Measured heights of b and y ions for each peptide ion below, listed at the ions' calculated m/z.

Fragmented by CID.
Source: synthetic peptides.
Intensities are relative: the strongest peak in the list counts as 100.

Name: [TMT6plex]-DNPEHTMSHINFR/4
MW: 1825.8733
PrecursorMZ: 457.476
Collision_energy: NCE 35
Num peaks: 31
175.119 3 y1+
275.161 8 y4++
322.187 9 y2+
343.690 11 y5++
345.197 34 b1+
381.522 52 y9+++
387.206 6 y6++
411.701 29 b5++
424.536 4 y10+++
426.863 23 b9+++
436.230 63 y3+
452.727 3 y7++
459.240 4 b2+
462.225 3 b6++
464.557 3 b10+++
494.902 24 y12+++
502.572 3 b11+++
503.250 41 y8++
527.745 10 b7++
549.314 33 y4+
551.594 6 b12+++
556.293 2 b3+
571.780 100 y9++
636.301 3 y10++
639.790 23 b9++
685.335 28 b4+
686.373 12 y5+
696.332 1 b10++
773.405 6 y6+
904.446 4 y7+
1005.493 1 y8+

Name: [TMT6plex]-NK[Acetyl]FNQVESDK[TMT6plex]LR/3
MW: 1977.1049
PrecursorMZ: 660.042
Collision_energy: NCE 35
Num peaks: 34
257.663 5 b2++
288.203 3 y2+
323.234 100 y3++
331.197 3 b3++
344.213 10 b1+
380.748 5 y4++
388.219 9 b4++
424.264 63 y5++
452.248 37 b5++
488.785 12 y6++
501.782 8 b6++
514.319 49 b2+
538.319 10 y7++
566.303 1 b7++
602.348 6 y8++
645.461 22 y3+
661.387 2 b3+
732.904 22 y10++
760.488 4 y4+
775.430 20 b4+
817.957 28 y11++
845.962 35 b10++
847.520 30 y5+
902.504 93 b11++
903.489 98 b5+
976.562 20 y6+
1002.557 8 b6+
1075.631 7 y7+
1131.600 16 b7+
1203.689 1 y8+
1218.632 2 b8+
1317.732 6 y9+
1333.659 24 b9+
1464.801 1 y10+

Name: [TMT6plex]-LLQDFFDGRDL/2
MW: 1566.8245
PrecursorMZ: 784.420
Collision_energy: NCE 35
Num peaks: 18
343.254 18 b1+
456.338 11 b2+
460.251 76 y4+
556.754 2 y9++
575.278 4 y5+
584.397 11 b3+
661.359 16 b9++
699.424 93 b4+
718.872 46 b10++
722.347 5 y6+
846.492 12 b5+
869.415 71 y7+
984.442 9 y8+
993.561 11 b6+
1108.588 100 b7+
1112.501 8 y9+
1165.609 3 b8+
1225.585 14 y10+

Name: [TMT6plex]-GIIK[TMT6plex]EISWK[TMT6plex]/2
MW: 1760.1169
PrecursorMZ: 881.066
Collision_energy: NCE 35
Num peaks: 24
287.192 10 b1+
376.276 61 y1+
400.276 24 b2+
435.812 1 b4++
500.334 12 b5++
513.360 21 b3+
556.876 12 b6++
562.355 47 y2+
600.392 13 b7++
624.889 17 y6++
649.387 85 y3+
681.431 31 y7++
693.431 14 b8++
737.974 35 y8++
762.471 75 y4+
870.618 33 b4+
891.514 36 y5+
999.660 100 b5+
1112.744 69 b6+
1199.776 45 b7+
1248.772 44 y6+
1361.856 34 y7+
1385.856 29 b8+
1474.940 7 y8+

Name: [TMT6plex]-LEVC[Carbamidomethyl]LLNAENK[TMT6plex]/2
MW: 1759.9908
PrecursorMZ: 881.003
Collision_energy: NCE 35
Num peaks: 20
343.254 30 b1+
376.276 22 y1+
472.297 100 b2+
490.319 57 y2+
571.365 50 b3+
619.361 36 y3+
690.398 42 y4+
731.396 65 b4+
804.441 96 y5+
844.480 75 b5+
917.525 66 y6+
957.564 73 b6+
1030.609 41 y7+
1071.607 42 b7+
1142.644 32 b8+
1190.640 86 y8+
1271.687 44 b9+
1289.708 57 y9+
1385.730 16 b10+
1418.751 39 y10+

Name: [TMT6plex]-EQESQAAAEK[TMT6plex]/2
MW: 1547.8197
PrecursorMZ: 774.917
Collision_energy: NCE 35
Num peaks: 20
359.213 41 b1+
359.718 5 y5++
376.276 81 y1+
487.271 35 b2+
505.318 42 y2+
531.785 9 y8++
576.355 70 y3+
616.314 91 b3+
647.393 73 y4+
703.346 47 b4+
718.430 73 y5+
831.405 56 b5+
846.488 24 y6+
902.442 58 b6+
933.520 100 y7+
973.479 80 b7+
1044.516 46 b8+
1062.563 42 y8+
1173.558 81 b9+
1190.621 34 y9+

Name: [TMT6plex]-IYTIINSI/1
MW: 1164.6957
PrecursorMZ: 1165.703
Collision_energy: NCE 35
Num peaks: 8
343.254 6 b1+
506.318 18 b2+
607.365 46 b3+
720.449 84 b4+
823.456 2 y7+
833.533 100 b5+
947.576 64 b6+
1034.608 57 b7+

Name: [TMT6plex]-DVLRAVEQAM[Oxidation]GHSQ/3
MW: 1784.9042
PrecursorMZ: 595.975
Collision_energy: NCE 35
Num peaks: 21
234.108 6 y2+
371.167 1 y3+
428.189 1 y4+
442.282 1 b6++
444.266 1 b2+
506.803 8 b7++
557.350 5 b3+
570.832 3 b8++
575.224 100 y5+
606.351 14 b9++
615.288 1 y11++
646.261 1 y6+
671.830 2 y12++
679.869 7 b10++
708.379 16 b11++
713.451 1 b4+
721.364 3 y13++
774.320 3 y7+
776.909 12 b12++
784.488 1 b5+
820.425 8 b13++

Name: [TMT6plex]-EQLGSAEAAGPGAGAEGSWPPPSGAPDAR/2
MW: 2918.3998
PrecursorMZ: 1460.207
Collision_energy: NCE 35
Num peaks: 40
458.236 2 y4+
487.271 6 b2+
529.273 1 y5+
586.294 3 y6+
600.355 7 b3+
657.377 6 b4+
673.326 3 y7+
744.409 9 b5+
770.379 7 y8+
815.446 11 b6+
867.432 16 y9+
917.429 1 y20++
944.489 33 b7+
964.485 100 y10+
1015.526 30 b8+
1086.563 37 b9+
1088.506 2 y24++
1143.584 23 b10+
1150.564 12 y11+
1237.596 4 y12+
1240.637 2 b11+
1281.104 1 y28++
1294.617 24 y13+
1297.659 5 b12+
1368.696 12 b13+
1423.660 4 y14+
1425.717 4 b14+
1494.697 3 y15+
1496.754 5 b15+
1551.719 13 y16+
1622.756 4 y17+
1625.797 16 b16+
1679.777 4 y18+
1682.818 4 b17+
1769.850 10 b18+
1776.830 18 y19+
1833.851 25 y20+
1904.889 12 y21+
1955.930 33 b19+
1975.926 11 y22+